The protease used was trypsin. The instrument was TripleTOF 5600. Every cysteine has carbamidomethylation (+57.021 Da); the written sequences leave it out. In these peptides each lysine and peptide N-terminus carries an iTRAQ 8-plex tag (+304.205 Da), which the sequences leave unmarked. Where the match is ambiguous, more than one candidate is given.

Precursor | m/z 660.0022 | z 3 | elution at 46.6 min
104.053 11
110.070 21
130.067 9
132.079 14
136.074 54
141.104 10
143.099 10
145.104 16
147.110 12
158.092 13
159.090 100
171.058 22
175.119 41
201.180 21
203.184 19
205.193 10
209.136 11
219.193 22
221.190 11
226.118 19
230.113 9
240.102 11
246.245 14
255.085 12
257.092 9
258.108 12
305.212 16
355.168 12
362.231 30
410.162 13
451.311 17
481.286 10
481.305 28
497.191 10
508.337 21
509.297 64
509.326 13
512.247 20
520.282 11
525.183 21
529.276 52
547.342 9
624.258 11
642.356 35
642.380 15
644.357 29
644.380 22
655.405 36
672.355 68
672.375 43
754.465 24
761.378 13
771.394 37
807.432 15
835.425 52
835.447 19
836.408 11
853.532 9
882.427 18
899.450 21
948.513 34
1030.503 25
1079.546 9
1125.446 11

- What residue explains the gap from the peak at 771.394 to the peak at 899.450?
  Measured gap 128.056 versus residue mass 128.059: a match to glutamine (Q).

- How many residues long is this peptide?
  13 residues in total.

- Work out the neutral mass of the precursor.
  The value is 1976.985 Da, the product of (m/z − 1.00728) and 3.

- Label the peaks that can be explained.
  104.053  M immonium
136.074  Y immonium
158.092  y1-NH3
175.119  y1
226.118  internal PQ
230.113  internal QE-CO
258.108  internal QE
305.212  whole tag
362.231  b1
481.305  a2
509.297  b2
512.247  y4-NH3
529.276  y4
642.356  y5
644.380  a3
672.375  b3
771.394  y6
807.432  a4
835.425  b4
882.427  y7-NH3
899.450  y7
948.513  b5
1030.503  y8
1079.546  b6

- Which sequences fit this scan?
  GFYYLMQELPQER
Match confidence: confident, 99%

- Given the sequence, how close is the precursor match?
  Error -6.3 ppm vs. calculated m/z 660.0064.